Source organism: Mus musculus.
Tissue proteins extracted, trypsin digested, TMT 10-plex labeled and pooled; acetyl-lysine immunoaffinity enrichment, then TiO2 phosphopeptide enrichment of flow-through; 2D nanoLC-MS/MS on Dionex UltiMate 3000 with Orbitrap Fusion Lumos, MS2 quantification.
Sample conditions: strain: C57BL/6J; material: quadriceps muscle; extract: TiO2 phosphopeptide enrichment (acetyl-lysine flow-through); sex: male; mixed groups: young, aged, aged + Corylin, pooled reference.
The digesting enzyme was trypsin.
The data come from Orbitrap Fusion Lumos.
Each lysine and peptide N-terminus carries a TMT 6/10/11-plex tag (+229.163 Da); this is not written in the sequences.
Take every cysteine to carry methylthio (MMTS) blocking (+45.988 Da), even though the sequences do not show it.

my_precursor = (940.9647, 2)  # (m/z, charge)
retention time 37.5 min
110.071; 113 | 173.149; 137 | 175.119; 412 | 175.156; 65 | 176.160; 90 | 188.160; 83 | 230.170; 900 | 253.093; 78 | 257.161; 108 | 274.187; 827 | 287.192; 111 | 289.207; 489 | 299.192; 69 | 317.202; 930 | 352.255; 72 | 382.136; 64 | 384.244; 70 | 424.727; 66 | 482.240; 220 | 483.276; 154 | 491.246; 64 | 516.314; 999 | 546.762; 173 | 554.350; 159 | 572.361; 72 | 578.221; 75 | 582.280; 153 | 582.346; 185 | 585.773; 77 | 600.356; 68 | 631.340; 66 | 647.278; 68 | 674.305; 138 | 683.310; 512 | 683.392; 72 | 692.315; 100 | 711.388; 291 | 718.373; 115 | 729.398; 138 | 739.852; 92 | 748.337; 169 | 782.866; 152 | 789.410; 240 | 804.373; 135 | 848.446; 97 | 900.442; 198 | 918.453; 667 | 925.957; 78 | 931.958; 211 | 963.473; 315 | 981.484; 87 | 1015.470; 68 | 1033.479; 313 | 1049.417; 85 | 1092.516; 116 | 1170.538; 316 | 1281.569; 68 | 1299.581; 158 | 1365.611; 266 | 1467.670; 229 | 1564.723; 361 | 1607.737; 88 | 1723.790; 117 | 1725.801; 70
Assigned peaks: imm(H) = 110.071, y1 = 175.119, intact tag = 230.170, HD internal = 253.093, y2-NH3 = 257.161, y2 = 274.187, a1 = 289.207, b1 = 317.202, EHD internal = 382.136, b7^2 = 482.240, b3 = 483.276, y4 = 516.314, b8^2 = 546.762, a4 = 554.350, b9^2 = 582.280, b4 = 582.346, y10^2 = 585.773, y5 = 631.340, PS[-18.0106]VEHD internal = 647.278, b11-H2O^2 = 674.305, b11^2 = 683.310, a5 = 683.392, b5 = 711.388, y6 = 718.373, b12^2 = 739.852, y14^2 = 782.866, y7 = 789.410, b13^2 = 804.373, b6 = 848.446, y8-H2O = 900.442, y8 = 918.453, parent-H2O^2 = 931.958, b7 = 963.473, y9-H2O = 1015.470, y9 = 1033.479, b8 = 1092.516, y10 = 1170.538, y11-H2O = 1281.569, y11 = 1299.581, b11 = 1365.611, y13 = 1467.670, y14 = 1564.723, b13 = 1607.737
Candidate: SPS[-18.0106]VEHDEASDLEVR - very likely
Calculated mass: 1879.9115 Da
Mass error: +1.8 ppm
Cleavages seen: 14 of 14
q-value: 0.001
Protein's organism: Mus musculus
Order not shown by the fragments: none